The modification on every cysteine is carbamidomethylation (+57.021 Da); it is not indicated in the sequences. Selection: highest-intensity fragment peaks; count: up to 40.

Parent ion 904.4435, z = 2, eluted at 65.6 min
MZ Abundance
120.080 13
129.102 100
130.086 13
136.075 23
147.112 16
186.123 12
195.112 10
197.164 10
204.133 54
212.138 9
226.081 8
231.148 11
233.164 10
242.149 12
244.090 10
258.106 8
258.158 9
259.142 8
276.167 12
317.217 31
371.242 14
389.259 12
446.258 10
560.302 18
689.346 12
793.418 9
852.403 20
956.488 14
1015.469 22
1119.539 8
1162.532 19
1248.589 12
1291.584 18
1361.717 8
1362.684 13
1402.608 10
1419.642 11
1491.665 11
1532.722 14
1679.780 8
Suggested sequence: KFLQEFYYENELGK (99%)
Elemental formula: C86H122N18O25
From protein: DNA replication licensing factor MCM7 (Mcm7, Q61881)
Protein's organism: Mus musculus
Precursor neutral mass: 1806.872 Da
Peak identities:
- F immonium, 120.080
- y1-H2O, 129.102
- y1-NH3, 130.086
- Y immonium, 136.075
- y1, 147.112
- y2-H2O, 186.123
- y2, 204.133
- internal-EN-H2O, 226.081
- internal-LQ, 242.149
- internal-EN, 244.090
- internal-QE, 258.106
- b2-H2O, 258.158
- b2-NH3, 259.142
- b2, 276.167
- y3, 317.217
- b3-H2O, 371.242
- b3, 389.259
- y4, 446.258
- y5, 560.302
- y6, 689.346
- b6, 793.418
- y7, 852.403
- b7, 956.488
- y8, 1015.469
- b8, 1119.539
- y9, 1162.532
- b9, 1248.589
- y10, 1291.584
- y11-NH3, 1402.608
- y11, 1419.642
- b11, 1491.665
- y12, 1532.722
- y13, 1679.780

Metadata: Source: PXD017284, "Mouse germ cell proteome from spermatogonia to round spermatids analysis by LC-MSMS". The sample was sourced from Mus musculus. Conditions of this sample: material: male germ cells; fraction: fraction 2. Protein cleavage by trypsin. Measured on Q Exactive HF (HCD).